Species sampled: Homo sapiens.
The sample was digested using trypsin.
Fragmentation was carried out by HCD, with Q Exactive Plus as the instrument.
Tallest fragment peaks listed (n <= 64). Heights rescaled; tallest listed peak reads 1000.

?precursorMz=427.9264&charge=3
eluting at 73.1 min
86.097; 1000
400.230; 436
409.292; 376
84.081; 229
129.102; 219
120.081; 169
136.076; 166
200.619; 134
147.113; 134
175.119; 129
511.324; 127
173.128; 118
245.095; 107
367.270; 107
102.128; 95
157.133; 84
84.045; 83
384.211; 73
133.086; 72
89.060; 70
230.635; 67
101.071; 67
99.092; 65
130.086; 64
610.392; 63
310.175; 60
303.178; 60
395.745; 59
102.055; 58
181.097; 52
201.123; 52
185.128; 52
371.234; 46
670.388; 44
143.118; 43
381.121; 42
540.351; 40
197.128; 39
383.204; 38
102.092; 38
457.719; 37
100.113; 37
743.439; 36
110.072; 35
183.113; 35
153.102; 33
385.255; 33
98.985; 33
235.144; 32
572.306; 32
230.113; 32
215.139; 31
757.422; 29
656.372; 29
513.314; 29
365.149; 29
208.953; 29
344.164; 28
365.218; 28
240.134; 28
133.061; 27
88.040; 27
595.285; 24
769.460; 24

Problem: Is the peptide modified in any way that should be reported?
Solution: No, there is none to report.

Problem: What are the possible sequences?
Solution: TQKLQGLIPGAR (high)

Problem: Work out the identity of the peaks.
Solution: 84.05: Imm-Q-NH3, 84.08: Imm-K-NH3, 86.10: Imm-L/I, 101.07: Imm-Q, 175.12: y1, 200.62: y4++, 230.11: b2, 303.18: y3, 383.20: y4-NH3, 400.23: y4, 513.31: y5, 656.37: b6, 769.46: b7

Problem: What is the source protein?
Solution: Tenascin-X (TNXB, P22105), residues 3809 to 3820.

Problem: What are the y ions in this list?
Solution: y1, y3, y4 and y5.

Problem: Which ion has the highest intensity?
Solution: It is Imm-L/I at m/z 86.097: the immonium ion of leucine or isoleucine.

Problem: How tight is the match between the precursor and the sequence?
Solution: The m/z should be 427.9261 in theory, so the error is +0.7 ppm.